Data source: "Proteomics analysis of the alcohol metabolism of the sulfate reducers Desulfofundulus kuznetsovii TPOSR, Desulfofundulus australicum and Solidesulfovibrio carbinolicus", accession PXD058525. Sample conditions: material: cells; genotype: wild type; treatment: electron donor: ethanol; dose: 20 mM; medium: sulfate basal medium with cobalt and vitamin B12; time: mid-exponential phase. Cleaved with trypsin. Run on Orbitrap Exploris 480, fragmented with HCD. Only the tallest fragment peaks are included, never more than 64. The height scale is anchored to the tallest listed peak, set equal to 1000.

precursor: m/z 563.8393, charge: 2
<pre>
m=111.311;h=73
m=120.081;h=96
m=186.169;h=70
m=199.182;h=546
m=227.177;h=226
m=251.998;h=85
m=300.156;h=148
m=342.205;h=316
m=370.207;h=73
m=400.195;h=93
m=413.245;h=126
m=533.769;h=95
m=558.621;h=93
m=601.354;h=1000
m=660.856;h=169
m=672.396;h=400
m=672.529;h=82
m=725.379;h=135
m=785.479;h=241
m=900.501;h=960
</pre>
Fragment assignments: 601.354 = y5, 672.396 = y6 +A, 785.479 = y7 +L, 900.501 = y8 +D, 227.177 = b2 +LL, 342.205 = b3 +D, 199.182 = a2, 300.156 = internal-DLA, 413.245 = internal-LDLA
Possible peptides:
  LLDLAPVMVR (90%)
PTMs: none; Elemental formula: C51H91N13O13S; Precursor error: +5.4 ppm; Matched intensity: 79%; Cleavages seen: 4 of 9; Stretches of unproven order: P6-R10